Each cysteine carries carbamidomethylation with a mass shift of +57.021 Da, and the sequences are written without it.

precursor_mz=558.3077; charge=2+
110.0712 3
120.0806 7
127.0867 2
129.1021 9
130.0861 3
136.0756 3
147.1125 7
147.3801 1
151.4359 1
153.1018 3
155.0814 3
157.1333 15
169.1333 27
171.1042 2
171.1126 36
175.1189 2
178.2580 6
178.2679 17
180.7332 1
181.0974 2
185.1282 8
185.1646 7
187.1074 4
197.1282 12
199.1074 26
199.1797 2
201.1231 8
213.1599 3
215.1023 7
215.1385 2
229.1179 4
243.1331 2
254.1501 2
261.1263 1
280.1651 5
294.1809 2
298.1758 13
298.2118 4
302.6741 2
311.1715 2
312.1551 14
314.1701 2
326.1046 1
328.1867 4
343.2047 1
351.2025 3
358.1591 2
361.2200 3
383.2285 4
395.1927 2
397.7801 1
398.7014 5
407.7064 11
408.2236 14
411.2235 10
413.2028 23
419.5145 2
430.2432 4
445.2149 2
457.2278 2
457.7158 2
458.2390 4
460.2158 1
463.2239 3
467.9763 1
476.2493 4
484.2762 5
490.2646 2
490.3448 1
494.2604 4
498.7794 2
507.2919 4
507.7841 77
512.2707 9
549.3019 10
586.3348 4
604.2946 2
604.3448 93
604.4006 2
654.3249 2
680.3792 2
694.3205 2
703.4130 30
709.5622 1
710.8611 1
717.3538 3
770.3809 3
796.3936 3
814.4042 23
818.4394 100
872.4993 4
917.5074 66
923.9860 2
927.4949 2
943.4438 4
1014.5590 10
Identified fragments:
120.0806 Imm-F
129.1021 y1-H2O
130.0861 y1-NH3
147.1125 y1
169.1333 internal PV-CO
171.1126 a2
181.0974 b2-H2O
187.1074 internal VD-CO
197.1282 internal PV
199.1074 b2
215.1023 internal VD
254.1501 y5²⁺
280.1651 b3-H2O
294.1809 y2
298.1758 b3
302.6741 y6²⁺
311.1715 internal PVGG
312.1551 internal PVD
314.1701 internal VDV
351.2025 y3
395.1927 b4-H2O
408.2236 y4
411.2235 internal PVDV
413.2028 b4
458.2390 internal PVGGF
484.2762 a5
490.2646 y5-NH3
494.2604 b5-H2O
498.7794 y10-H2O²⁺
507.2919 y5
507.7841 y10²⁺
512.2707 b5
549.3019 prec-H2O²⁺
604.3448 y6
703.4130 y7
818.4394 y8
917.5074 y9
1014.5590 y10
ID: TPVDVPVGGFK
Posterior probability: 0.99
Alternatives: -
Mods: none | Calculated monoisotopic mass: 1114.6023 Da | Precursor error: -1.3 ppm | Matched intensity: 75% | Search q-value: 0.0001 | From protein: Plectin (PLEC, A0A8I5N612) | Residues: 3356-3366

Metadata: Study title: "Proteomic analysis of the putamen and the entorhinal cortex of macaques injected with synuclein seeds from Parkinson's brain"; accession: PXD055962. Conditions of this sample: organism: Papio (baboon). enzyme=trypsin. The fragmentation method was HCD, and the measurements were made on Orbitrap Fusion Lumos.